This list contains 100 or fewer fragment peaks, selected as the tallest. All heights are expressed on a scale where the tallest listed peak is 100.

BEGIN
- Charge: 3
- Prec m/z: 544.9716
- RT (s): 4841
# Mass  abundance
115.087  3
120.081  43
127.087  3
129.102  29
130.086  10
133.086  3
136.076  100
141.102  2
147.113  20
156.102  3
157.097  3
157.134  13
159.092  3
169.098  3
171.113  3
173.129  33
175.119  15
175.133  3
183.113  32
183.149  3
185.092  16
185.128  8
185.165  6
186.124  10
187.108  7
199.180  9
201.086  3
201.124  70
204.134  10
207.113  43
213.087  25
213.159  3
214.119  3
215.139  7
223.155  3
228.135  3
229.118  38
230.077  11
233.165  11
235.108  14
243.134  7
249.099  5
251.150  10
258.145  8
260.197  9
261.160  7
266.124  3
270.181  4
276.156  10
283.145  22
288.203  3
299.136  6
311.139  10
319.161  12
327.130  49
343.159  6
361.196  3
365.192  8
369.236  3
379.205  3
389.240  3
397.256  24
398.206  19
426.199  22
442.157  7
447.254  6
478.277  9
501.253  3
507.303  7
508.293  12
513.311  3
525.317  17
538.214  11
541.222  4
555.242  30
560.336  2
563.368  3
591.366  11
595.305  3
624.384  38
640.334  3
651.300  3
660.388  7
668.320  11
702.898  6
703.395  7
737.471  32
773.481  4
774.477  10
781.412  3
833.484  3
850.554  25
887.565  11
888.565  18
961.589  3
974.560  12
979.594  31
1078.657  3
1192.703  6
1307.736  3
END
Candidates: {"IDPDNVEILVQHLK": 0.99}
Modifications: none; Molecular formula: C73H121N19O23; Backbone bonds with an ion: 12 of 13; From protein: ATP-dependent helicase, DEAD/DEAH box family (MXAN_3833, Q1D5Q8); Location: 421-434; Taxon: Myxococcus xanthus; Precursor neutral mass: 1631.893 Da; Order not shown by the fragments: I1-D2
Assignments:
a(2)	201.124
internal PDN	327.130
b(2)	229.118
y(5)	624.384
y(6)	737.471
y(8)	979.594
b(5)	555.242
y(1)-18	129.102
y(7)	850.554
y(3)	397.256
internal PDNV	426.199
y(1)	147.113
y(4)	525.317
y(4)-17	508.293
b(5)-17	538.214
y(1)-17	130.086
y(2)	260.197
internal LVQH	478.277
internal VQH	365.192
y(4)-18	507.303
internal DPDN	442.157
y(12)(2+) 13C	703.395
y(10)	1192.703
y(12)(2+)	702.898
internal NVE	343.159
y(9)	1078.657
y(11)	1307.736
y(6)(2+)	369.236
y(8)-18	961.589

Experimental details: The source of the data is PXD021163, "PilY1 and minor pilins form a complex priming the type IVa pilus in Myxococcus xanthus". This sample is of Myxococcus xanthus DK 1622 origin. Experimental condition: strain: DK1622 derivative. Digestion: trypsin. Spectra were acquired on Q Exactive.